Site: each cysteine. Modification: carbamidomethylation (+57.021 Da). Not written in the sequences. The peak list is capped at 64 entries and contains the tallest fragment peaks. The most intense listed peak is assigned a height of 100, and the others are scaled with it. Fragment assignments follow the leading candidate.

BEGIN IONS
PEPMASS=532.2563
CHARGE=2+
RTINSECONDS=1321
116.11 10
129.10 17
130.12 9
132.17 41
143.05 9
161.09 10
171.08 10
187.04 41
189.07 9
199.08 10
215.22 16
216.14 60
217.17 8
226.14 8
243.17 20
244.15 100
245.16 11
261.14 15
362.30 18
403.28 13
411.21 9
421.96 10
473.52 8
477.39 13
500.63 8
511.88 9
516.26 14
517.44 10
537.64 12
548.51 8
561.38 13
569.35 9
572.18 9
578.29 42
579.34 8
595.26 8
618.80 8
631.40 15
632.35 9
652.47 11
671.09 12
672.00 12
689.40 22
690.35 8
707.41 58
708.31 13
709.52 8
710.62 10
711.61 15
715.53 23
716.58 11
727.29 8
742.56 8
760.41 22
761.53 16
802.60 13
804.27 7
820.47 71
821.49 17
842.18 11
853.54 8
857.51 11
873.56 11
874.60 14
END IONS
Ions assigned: y2+ +NK 261.14, y3+ +T 362.30, y4+ +D 477.39, y5+ +T 578.29, y6+ +E 707.41, y7+ +I 820.47, b2+ +GW 244.15, y2-H2O+ 243.17, y6-H2O+ 689.40, b2-H2O+ 226.14, b5-H2O+ 569.35, a2+ 216.14, y5+ M+1 579.34, y6+ M+1 708.31, y7+ M+1 821.49
Best match: GWIETDTNK
Match probability: 99%
Modifications: none
Calculated monoisotopic mass: 1062.4982 Da
Mass error: -0.1 ppm
Intensity explained: 44%
Bond coverage: 6 of 8
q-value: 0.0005
Protein match: ATP-dependent zinc metalloprotease FtsH (ftsH, P57462)
Residues: 603-611
Neutral mass: 1062.498 Da

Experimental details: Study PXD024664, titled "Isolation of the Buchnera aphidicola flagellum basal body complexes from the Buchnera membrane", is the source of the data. Source organism: Buchnera aphidicola str. APS (Acyrthosiphon pisum). Conditions of this sample: strain: APS (symbiont of Acyrthosiphon pisum); material: Buchnera cells isolated from pea aphids; host: Acyrthosiphon pisum line LSR1, 4th instar. Digestion: trypsin. MS instrument: Orbitrap Fusion. MS2 resolution: low (0.5 m/z tolerance).